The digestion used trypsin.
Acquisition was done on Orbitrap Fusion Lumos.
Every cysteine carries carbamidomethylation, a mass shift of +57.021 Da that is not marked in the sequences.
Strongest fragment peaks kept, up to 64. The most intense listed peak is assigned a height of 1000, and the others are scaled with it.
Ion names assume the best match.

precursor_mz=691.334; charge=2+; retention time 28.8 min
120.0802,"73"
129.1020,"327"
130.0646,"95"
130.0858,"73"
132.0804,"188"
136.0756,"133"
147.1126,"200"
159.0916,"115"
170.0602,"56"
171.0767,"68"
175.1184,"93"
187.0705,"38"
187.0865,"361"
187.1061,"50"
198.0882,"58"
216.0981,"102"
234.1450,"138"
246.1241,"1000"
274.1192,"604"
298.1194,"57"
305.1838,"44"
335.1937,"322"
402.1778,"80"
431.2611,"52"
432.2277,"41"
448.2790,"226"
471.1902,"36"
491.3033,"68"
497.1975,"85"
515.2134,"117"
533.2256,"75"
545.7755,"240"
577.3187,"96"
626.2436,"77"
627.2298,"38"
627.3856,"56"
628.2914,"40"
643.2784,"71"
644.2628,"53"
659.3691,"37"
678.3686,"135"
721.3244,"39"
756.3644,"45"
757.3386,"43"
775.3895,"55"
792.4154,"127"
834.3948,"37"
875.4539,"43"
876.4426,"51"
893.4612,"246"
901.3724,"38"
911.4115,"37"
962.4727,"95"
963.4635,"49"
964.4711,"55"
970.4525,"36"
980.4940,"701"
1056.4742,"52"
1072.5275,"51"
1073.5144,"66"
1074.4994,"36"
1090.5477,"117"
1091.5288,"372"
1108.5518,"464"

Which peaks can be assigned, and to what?
147.11: y1 +K, 234.15: y2 +S, 335.19: y3 +T, 448.28: y4 +I, 577.32: y5 +E, 678.37: y6 +T, 792.42: y7 +N, 893.46: y8 +T, 980.49: y9 +S, 1108.55: y10 +Q, 274.12: b2 +SW, 402.18: b3 +Q, 129.10: y1-18, 130.09: y1-17, 775.39: y7-17, 875.45: y8-18, 876.44: y8-17, 962.47: y9-18, 963.46: y9-17, 1090.55: y10-18, 1091.53: y10-17, 545.78: y10-18^2+, 246.12: a2, 198.09: internal QS-18, 216.10: internal QS, 159.09: W immonium, 964.47: y9-17 isotope

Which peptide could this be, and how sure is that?
SWQSTNTEITSK
Confidence: firm

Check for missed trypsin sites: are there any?
No site was missed.

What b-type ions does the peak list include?
b2 and b3.

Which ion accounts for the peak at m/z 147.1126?
What appears at m/z 147.1126 is y1, namely the last residue (K), charge 1+.

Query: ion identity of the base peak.
m/z 246.1241 is identified as a2, representing the first 2 residues (SW), charge 1+, minus CO.